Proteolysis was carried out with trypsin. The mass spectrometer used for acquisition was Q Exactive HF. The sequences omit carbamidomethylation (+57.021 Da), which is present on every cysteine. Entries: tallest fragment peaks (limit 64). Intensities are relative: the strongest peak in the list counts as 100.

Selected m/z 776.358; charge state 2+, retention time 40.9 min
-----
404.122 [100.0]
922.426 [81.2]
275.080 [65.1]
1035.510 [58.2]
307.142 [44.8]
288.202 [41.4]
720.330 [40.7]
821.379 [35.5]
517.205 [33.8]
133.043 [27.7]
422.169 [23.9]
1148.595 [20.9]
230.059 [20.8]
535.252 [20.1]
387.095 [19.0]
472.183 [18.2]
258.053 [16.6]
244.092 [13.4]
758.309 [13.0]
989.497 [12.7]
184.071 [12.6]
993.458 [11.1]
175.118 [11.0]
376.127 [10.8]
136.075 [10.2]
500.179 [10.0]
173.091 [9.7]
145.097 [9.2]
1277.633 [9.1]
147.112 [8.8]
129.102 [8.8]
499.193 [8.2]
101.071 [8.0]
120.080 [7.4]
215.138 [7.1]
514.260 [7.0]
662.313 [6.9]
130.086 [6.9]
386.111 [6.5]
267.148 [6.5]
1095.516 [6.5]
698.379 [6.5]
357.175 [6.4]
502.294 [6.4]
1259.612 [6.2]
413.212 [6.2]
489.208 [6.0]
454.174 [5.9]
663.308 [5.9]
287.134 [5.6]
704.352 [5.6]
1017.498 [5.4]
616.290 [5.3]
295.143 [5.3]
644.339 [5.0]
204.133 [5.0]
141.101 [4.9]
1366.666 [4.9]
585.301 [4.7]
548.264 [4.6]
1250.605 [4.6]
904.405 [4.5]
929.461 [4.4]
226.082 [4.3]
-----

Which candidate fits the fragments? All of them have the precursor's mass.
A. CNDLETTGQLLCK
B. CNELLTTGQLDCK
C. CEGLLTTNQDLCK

Best fit: B

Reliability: high, 99%
Identified fragments:
101.071	Q immonium
129.102	y1-H2O
130.086	y1-NH3
133.043	a1
147.112	y1
215.138	int(LT)
226.082	int(NE-H2O)
244.092	int(NE)
258.053	b2-NH3
275.080	b2
287.134	int(TGQ)
307.142	y2
357.175	int(NEL)
376.127	a3
386.111	b3-H2O
387.095	b3-NH3
404.122	b3
422.169	y3
489.208	a4
499.193	b4-H2O
500.179	b4-NH3
517.205	b4
535.252	y4
663.308	y5
720.330	y6
821.379	y7
922.426	y8
1017.498	y9-H2O
1035.510	y9
1148.595	y10
1277.633	y11
Probable co-eluting peptide: TAENFYQLATHEK/2 at m/z 776.38, with b2 173.091, y3 413.212, y4 514.260, y6 698.379, y8 989.497, y10 1250.605